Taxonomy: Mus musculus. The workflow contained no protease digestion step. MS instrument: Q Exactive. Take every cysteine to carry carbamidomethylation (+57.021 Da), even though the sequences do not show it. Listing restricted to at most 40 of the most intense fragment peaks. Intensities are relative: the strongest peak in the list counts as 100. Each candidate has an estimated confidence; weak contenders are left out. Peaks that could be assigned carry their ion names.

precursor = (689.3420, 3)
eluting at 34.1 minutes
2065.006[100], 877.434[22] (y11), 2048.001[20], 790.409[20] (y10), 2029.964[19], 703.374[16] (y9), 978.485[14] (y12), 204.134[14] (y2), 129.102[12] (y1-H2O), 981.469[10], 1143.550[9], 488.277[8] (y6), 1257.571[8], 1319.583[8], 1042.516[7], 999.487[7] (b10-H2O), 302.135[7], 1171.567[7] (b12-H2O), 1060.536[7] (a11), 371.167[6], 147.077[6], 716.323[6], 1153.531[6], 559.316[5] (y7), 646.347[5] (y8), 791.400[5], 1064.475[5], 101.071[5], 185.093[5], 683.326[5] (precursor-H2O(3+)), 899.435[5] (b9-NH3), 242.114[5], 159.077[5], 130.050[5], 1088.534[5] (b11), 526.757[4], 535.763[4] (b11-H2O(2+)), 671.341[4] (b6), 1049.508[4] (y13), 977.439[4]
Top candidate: (ac)-ASRKEGTGSTATSSGSAGGAVGK (90%)
Chemical formula: C81H140N28O35
Monoisotopic mass: 2065.0036 Da
Matched intensity: 39%
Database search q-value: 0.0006
Observed mass: 2065.004 Da
Stretches of unproven order: A1-G6, T7-T10, G18-V21, G22-K23